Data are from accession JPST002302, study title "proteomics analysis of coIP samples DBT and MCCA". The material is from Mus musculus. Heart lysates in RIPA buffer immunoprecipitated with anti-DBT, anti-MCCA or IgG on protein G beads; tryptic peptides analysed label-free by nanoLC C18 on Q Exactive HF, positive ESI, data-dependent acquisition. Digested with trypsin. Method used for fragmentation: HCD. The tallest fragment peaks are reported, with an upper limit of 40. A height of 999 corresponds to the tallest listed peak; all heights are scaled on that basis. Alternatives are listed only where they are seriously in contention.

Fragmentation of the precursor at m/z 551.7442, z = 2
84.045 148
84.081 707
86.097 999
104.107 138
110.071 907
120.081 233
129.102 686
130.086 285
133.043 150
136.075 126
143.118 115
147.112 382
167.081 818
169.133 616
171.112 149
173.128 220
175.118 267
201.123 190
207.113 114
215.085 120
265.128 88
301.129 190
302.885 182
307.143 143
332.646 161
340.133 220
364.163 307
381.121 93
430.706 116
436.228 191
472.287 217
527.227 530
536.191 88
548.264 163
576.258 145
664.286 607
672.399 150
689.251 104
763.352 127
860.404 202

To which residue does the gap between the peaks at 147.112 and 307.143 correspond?
The peaks are 160.031 apart, matching cysteine (C) with carbamidomethylation with residue mass 160.031.

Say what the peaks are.
147.112 [y1] | 307.143 [y2] | 364.163 [y3] | 527.227 [y4] | 664.286 [y5] | 332.646 [y5++] | 763.352 [y6] | 860.404 [y7] | 430.706 [y7++] | 340.133 [b3] | 576.258 [b5] | 129.102 [y1-H2O] | 130.086 [y1-NH3] | 84.045 [a1] | 215.085 [a2] | 548.264 [a5] | 381.121 [int YGC(+57.02)] | 84.081 [immonium K-NH3] | 110.071 [immonium H] | 133.043 [immonium C(cam)] | 136.075 [immonium Y]

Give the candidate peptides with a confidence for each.
(-17.03)-QMPVHYGC(+57.02)K
Probability correct: 0.99